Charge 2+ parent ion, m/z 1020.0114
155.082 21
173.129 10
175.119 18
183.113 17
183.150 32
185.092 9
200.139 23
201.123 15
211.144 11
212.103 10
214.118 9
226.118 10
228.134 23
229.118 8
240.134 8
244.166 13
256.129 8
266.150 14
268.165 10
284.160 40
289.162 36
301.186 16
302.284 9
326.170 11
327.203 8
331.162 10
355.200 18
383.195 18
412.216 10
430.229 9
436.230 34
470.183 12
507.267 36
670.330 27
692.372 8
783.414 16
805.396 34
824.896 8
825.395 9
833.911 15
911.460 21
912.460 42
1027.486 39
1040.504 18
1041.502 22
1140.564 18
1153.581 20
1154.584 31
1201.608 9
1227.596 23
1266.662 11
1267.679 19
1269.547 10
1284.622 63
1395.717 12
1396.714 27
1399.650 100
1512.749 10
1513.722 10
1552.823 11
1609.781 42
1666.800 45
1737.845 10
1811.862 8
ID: VTTAGPIDGSIDELYAFGGR
Match confidence: 0.99
Mods: none; Molecular formula: C90H139N23O31; Monoisotopic mass: 2038.0007 Da; Mass error: +3.7 ppm; Matched intensity: 68%; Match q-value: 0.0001; Source protein: Alkaline phosphatase (Esi_0016_0048, D7FLI4); Protein positions: 342-361; Protein's organism: Ectocarpus siliculosus; Precursor neutral mass: 2038.008 Da; Stretches of unproven order: V1-T2, P6-I7
Fragment matches: internal GP = 155.08 | a_2 = 173.13 | y_1 = 175.12 | b_2-H2O = 183.11 | internal PI-CO = 183.15 | b_2 = 201.12 | internal PI = 211.14 | internal AGP = 226.12 | internal ID = 229.12 | internal GPI = 268.17 | b_3-H2O = 284.16 | y_3 = 289.16 | internal PID = 326.17 | internal TTAG = 331.16 | b_4-H2O = 355.20 | internal GPID = 383.20 | b_5-H2O = 412.22 | b_5 = 430.23 | y_4 = 436.23 | y_5 = 507.27 | y_6 = 670.33 | y_7 = 783.41 | y_15^2 = 805.40 | y_16-H2O^2 = 824.90 | y_16-NH3^2 = 825.40 | y_16^2 = 833.91 | y_8 = 912.46 | y_9 = 1027.49 | y_10 = 1140.56 | y_11 = 1227.60 | y_12 = 1284.62 | y_13 = 1399.65 | y_15 = 1609.78 | y_16 = 1666.80 | y_17 = 1737.85

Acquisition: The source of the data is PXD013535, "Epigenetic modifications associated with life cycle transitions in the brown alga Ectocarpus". Species: Ectocarpus siliculosus. Sample details: strain: Ec32; material: histones from isolated nuclei; extract: acid-extracted histones, SDS-PAGE gel band, protease digest. Protease for the digest: trypsin. Data were collected with HCD fragmentation on Q Exactive HF-X.